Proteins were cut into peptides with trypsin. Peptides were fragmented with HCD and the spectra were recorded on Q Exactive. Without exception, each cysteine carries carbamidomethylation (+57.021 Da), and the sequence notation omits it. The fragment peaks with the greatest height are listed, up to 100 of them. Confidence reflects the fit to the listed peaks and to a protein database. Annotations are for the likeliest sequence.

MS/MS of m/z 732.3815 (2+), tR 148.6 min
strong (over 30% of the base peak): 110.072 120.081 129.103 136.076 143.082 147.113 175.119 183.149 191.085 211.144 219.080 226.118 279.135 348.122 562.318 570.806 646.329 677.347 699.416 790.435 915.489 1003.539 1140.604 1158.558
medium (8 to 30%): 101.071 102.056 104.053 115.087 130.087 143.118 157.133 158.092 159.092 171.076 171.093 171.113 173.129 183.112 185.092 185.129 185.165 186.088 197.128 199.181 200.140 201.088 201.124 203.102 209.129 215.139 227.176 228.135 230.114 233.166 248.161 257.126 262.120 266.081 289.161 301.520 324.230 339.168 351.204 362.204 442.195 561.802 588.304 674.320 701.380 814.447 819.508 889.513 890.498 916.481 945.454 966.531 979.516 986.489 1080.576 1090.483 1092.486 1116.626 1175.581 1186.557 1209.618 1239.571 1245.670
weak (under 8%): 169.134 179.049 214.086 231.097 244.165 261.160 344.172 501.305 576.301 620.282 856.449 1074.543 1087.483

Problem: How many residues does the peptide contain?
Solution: 13 residues long.

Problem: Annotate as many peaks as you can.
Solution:
147.11  y(1)
248.16  y(2)
362.20  y(3)
562.32  y(5)
677.35  y(6)
790.44  y(7)
1003.54  y(9)
1116.63  y(10)
1245.67  y(11)
219.08  b(2)
348.12  b(3)
674.32  b(6)
129.10  y(1)-H2O
130.09  y(1)-NH3
191.09  a(2)
102.06  imm E
104.05  imm M

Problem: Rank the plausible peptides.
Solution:
#1 SMELNVLDSLNTK, probability 90%

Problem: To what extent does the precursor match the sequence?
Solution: The deviation from the calculated m/z of 732.3741 is +10.0 ppm.

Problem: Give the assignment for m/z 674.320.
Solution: Identity of m/z 674.320: b(6) - the first 6 residues (SMELNV), charge 1+.

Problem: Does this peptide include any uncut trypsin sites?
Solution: No missed sites.